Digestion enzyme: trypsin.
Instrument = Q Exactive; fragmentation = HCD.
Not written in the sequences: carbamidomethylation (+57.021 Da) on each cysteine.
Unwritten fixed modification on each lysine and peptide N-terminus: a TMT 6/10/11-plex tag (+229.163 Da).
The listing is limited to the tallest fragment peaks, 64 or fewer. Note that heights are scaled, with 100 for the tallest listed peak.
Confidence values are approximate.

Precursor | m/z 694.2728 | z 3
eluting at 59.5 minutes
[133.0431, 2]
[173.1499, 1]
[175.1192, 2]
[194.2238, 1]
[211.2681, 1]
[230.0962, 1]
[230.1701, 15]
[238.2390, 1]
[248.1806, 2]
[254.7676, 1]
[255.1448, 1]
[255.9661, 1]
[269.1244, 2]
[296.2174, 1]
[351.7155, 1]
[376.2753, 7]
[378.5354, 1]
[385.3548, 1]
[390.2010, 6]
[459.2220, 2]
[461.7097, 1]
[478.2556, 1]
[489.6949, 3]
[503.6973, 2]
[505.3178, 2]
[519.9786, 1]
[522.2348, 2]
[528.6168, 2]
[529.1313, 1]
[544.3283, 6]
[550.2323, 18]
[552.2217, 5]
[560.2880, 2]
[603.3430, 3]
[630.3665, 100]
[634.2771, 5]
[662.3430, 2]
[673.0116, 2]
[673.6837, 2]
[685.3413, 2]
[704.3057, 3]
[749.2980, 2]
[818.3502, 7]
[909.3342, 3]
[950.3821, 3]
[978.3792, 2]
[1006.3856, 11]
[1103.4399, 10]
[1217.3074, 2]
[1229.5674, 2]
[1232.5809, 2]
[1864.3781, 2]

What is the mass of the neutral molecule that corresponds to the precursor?
2079.797 Da, i.e. (m/z − 1.00728) × 3.

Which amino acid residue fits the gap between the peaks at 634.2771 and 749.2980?
The residue matching the gap of 115.0209 is aspartate (D), residue mass 115.0269.

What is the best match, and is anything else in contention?
CCPGNCPPCDQNCGR
Estimated confidence: 0.99

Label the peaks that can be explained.
b2 550.2323
intact tag 230.1701
y8 1006.3856
y9 1103.4399
b5 818.3502
b1 390.2010
y9 2+ 552.2217
y5 634.2771
y7 909.3342
b4 704.3057
a6 950.3821
C(cam) immonium 133.0431
PGN internal 269.1244
a2 522.2348
b6 978.3792
y8 2+ 503.6973
y1 175.1192
y6 749.2980

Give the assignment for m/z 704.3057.
Ion: b4. m/z: 704.3057. Corresponds to the first 4 residues (CCPG), charge 1+.

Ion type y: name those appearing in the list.
y1, y5, y6, y7, y8 and y9.

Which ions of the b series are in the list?
b1, b2, b4, b5 and b6.

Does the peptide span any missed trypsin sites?
None were missed.